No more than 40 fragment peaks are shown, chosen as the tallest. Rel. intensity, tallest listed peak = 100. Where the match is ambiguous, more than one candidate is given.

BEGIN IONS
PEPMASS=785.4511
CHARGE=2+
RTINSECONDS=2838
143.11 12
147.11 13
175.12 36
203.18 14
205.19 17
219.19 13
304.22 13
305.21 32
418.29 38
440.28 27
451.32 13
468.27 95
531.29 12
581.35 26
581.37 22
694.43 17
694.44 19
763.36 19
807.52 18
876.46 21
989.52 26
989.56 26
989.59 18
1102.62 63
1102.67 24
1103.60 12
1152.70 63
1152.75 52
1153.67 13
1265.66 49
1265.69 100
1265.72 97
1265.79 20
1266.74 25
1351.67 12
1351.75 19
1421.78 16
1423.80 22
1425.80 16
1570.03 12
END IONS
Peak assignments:
175.12,y1 +R
531.29,y4 +LQD
763.36,y6 +MT
876.46,y7 +L
989.56,y8 +I
1102.62,y9 +I
468.27,b1 +(itraq8)-Y
581.35,b2 +I
694.44,b3 +I
807.52,b4 +L
1152.70,b7 +MTL
440.28,a1
Plausible peptides: {"(itraq8)-YIILMTLQDR": 0.99}
Mods: an iTRAQ 8-plex tag on the N-terminus
Elemental formula: C64[13C]7H120N17[15N]O19S
Cleavages seen: 7 of 9
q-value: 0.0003
From protein: Malic enzyme (ME3, A0ABI7YKI8)
Position in protein: 205-214
Species: Felis catus

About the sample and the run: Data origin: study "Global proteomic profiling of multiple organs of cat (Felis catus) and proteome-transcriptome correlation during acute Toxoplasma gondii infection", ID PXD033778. Species of origin: Felis catus. Sample details: time: 7 days post-infection. Proteolysis: trypsin. Mass spectrometer used: TripleTOF 5600.